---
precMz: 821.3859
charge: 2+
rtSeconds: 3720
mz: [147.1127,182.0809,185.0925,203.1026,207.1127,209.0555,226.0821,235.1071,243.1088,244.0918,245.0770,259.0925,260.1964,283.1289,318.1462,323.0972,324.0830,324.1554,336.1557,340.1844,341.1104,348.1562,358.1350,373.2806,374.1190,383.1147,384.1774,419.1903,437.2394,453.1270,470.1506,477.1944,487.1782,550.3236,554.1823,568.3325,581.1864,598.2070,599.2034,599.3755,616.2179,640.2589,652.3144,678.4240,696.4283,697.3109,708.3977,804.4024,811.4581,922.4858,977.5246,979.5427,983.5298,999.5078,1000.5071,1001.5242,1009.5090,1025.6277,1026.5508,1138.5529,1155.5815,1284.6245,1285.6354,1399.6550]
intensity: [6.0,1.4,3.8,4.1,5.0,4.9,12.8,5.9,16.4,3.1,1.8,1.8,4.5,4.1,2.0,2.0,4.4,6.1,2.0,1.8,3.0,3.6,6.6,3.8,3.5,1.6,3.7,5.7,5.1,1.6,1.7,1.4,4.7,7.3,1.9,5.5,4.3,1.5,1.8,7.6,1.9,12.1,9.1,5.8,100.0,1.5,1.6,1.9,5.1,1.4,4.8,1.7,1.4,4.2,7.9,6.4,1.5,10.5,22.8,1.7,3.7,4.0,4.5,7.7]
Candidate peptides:
  NQDEESQDPPELLK | 99%
Calculated monoisotopic mass: 1640.7530 Da
Matched intensity: 66%
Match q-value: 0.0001
Measured neutral mass: 1640.757 Da
Order not shown by the fragments: N1-Q2, S6-Q7, P10-E11
Matched peaks: 147.1127 is y1 | 226.0821 is b2-NH3 | 243.1088 is b2 | 244.0918 is int. QD | 245.0770 is int. DE | 259.0925 is int. EE | 260.1964 is y2 | 324.1554 is int. PPE | 340.1844 is int. PEL | 341.1104 is b3-NH3 | 358.1350 is b3 | 373.2806 is y3 | 374.1190 is int. DEE | 437.2394 is int. PPEL | 470.1506 is b4-NH3 | 487.1782 is b4 | 550.3236 is int. PPELL | 598.2070 is b5-H2O | 599.3755 is y5 | 616.2179 is b5 | 678.4240 is y6-H2O | 696.4283 is y6 | 811.4581 is y7 | 922.4858 is y8-NH3 | 1026.5508 is y9 | 1138.5529 is y10-NH3 | 1155.5815 is y10 | 1284.6245 is y11 | 1285.6354 is y11 iso1 | 1399.6550 is y12

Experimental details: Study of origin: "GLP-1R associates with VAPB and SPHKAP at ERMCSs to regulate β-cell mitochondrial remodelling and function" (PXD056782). The specimen is from Rattus norvegicus. The study asks how the activated GLP-1 receptor in pancreatic beta cells links to mitochondrial remodelling. Anti-FLAG co-immunoprecipitates from rat INS-1 832/3 cells stably expressing SNAP/FLAG-tagged human GLP-1R were analysed by label-free LC-MS/MS to define receptor interactors under vehicle versus brief agonist stimulation. Sample details: material: beta cell line (insulinoma cells); extract: anti-FLAG co-immunoprecipitate, on-bead tryptic digest. Cleaved with trypsin. The peptide ions were fragmented by HCD; the mass spectrometer was Q Exactive.